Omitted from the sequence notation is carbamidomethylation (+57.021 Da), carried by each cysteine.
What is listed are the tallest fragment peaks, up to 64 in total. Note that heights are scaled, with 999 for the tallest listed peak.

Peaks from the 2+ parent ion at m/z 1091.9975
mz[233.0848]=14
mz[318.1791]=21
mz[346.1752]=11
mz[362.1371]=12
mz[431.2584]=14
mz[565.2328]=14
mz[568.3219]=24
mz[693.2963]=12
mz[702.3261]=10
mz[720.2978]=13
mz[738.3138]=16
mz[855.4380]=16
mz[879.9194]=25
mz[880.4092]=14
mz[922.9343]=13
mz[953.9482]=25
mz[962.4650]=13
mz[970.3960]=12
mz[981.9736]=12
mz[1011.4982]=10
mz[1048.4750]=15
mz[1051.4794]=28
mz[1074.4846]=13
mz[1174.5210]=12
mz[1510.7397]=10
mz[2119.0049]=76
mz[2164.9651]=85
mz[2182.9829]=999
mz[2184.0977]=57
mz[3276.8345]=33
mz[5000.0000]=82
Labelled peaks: 318.1791: y3+ | 431.2584: y4+ | 568.3219: y5+ | 855.4380: y8+ | 1174.5210: y11+ | 879.9194: y18++ | 738.3138: b8+ | 1048.4750: b12-H2O+ | 2182.9829: precursor+
Match: GYGFGQGAGTLGM(+15.99)DTGEHLGNK (90%)
Modified residues: oxidation on M13
Mass error: +2.5 ppm
Backbone bonds with an ion: 7 of 21
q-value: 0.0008

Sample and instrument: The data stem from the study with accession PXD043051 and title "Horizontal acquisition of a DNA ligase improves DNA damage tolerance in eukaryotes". Sampled organism(s): Adineta vaga. Recorded for this sample: material: whole animal soluble protein extract. Protein cleavage by trypsin. Which instrument? timsTOF Pro.